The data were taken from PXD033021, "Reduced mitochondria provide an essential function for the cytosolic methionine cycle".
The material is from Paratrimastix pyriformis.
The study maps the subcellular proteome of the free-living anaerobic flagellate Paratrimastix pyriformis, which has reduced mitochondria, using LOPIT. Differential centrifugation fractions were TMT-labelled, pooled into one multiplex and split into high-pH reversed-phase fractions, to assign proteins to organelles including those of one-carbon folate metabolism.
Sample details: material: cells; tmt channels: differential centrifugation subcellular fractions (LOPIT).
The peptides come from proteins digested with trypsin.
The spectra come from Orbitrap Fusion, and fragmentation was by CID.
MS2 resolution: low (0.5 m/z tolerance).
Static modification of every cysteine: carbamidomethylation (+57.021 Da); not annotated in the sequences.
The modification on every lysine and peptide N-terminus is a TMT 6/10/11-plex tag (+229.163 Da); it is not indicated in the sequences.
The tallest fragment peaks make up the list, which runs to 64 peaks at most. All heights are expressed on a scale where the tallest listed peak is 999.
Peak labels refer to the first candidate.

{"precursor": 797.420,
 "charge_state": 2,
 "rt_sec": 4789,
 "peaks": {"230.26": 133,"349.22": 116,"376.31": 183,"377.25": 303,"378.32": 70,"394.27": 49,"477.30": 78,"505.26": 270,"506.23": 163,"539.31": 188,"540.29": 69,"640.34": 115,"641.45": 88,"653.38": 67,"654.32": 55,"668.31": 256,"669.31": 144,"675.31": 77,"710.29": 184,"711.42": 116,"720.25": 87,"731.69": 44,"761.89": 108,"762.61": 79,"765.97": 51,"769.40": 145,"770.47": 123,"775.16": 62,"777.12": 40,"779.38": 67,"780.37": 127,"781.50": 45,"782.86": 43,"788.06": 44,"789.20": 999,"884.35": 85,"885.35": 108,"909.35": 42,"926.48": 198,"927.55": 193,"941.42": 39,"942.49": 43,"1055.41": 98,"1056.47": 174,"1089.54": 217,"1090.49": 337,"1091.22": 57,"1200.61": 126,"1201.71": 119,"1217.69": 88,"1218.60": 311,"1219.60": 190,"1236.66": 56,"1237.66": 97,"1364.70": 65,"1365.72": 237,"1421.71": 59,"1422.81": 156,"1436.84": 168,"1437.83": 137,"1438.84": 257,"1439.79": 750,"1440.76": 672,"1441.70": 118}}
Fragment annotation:
  376.31 y1 +K
  539.31 y2 +Y
  653.38 y3 +N
  710.29 y4 +G
  926.48 y6 +ES
  1089.54 y7 +Y
  1217.69 y8 +Q
  377.25 b1 +F
  505.26 b2 +Q
  668.31 b3 +Y
  884.35 b5 +ES
  941.42 b6 +G
  1055.41 b7 +N
  1218.60 b8 +Y
  349.22 a1
  477.30 a2
  640.34 a3
  769.40 a4
  780.37 b4-NH3 or y5-NH3
  1200.61 y8-NH3 or b8-H2O
  378.32 b1+i
  540.29 y2+i
  669.31 b3+i
  1219.60 b8+i
ID: FQYESGNYK
Confidence: 0.99
Competing matches: nothing close
PTMs: only the fixed ones | Intensity explained: 37% | Cleavages seen: 7 of 8 | Protein: Eukaryotic translation initiation factor 3 subunit E (PAPYR_4895, A0ABQ8UM88) | Location: 133-141